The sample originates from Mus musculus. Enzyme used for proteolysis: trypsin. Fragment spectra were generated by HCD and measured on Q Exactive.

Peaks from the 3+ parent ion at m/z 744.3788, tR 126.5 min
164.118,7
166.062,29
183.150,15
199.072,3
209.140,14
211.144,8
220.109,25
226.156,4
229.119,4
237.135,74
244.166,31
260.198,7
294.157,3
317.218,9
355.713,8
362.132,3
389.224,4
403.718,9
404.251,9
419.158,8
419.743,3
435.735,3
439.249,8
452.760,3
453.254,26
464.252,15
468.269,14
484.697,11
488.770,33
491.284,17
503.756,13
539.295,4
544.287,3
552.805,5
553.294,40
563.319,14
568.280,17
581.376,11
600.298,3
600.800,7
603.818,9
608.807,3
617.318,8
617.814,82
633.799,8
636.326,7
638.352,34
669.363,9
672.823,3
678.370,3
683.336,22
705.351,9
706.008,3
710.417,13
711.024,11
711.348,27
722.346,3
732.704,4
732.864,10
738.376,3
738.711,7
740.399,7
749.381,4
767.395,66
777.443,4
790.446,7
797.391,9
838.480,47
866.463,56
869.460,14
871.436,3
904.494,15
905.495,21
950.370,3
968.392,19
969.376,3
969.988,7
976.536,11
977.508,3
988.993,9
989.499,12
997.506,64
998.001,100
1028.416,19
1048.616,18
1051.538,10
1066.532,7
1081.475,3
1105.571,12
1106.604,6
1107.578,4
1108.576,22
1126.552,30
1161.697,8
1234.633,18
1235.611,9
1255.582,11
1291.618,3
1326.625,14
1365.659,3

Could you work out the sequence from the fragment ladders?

With a charge of 3+, the precursor at m/z 744.3788 amounts to 2230.115 Da as a neutral molecule.

y ions: C-terminus first, starting mass water plus a proton (19.018):
y2 260.198: +241.180 = a gap that could be K + L/I
y3 317.218: +57.020 = G
y4 404.251: +87.033 = S
y5 491.284: +87.033 = S
y6 638.352: +147.068 = F
y7 767.395: +129.043 = E
y8 866.463: +99.068 = V
y9 997.506: +131.043 = M
y10 1126.552: +129.046 = E
y11 1255.582: +129.030 = E
y12 1326.625: +71.043 = A
Last y ion to MH+: 904.50 = an open gap

From the N-terminus, the b series, with one proton (1.007) as its origin:
b2 237.135: +236.128 = a gap that could be H + V
b3 294.157: +57.022 = G
b ion 678.370: +384.213 = an open gap
b ion 777.443: +99.073 = V
b ion 905.495: +128.052 = Q
b ion 976.536: +71.041 = A
b ion 1105.571: +129.035 = E
b ion 1234.633: +129.062 = E
b ion 1365.659: +131.026 = M

So far the sequence reads [236.128]G[384.213]VQAEEMVEFSSG[241.180], with masses in place of the unread parts.

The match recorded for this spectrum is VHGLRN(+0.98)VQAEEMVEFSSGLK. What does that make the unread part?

236.128 = VH (calculated 236.127)
384.213 = LRN(+0.98) (calculated 384.212)
241.180 = LK (calculated 241.179)
Calculated mass 2230.105 Da; observed 2230.115 Da.

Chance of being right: 98%
Marked peaks: 209.140 [a2], 229.119 [VE internal], 237.135 [b2], 260.198 [y2], 294.157 [b3], 317.218 [y3], 389.224 [b7++], 404.251 [y4], 453.254 [b8++], 488.770 [b9++], 491.284 [y5], 544.287 [b10-H2O++], 553.294 [b10++], 608.807 [b11-H2O++], 617.814 [b11++], 638.352 [y6], 678.370 [b6], 683.336 [b12++], 732.864 [b13++], 738.376 [parent-H2O+++], 738.711 [parent-NH3+++], 749.381 [y7-H2O], 767.395 [y7], 777.443 [b7], 797.391 [b14++], 866.463 [y8], 905.495 [b8], 976.536 [b9], 988.993 [y18-H2O++], 989.499 [y18-NH3++], 997.506 [y9], 998.001 [y18++], 1066.532 [y19++], 1105.571 [b10], 1126.552 [y10], 1234.633 [b11], 1255.582 [y11], 1326.625 [y12], 1365.659 [b12]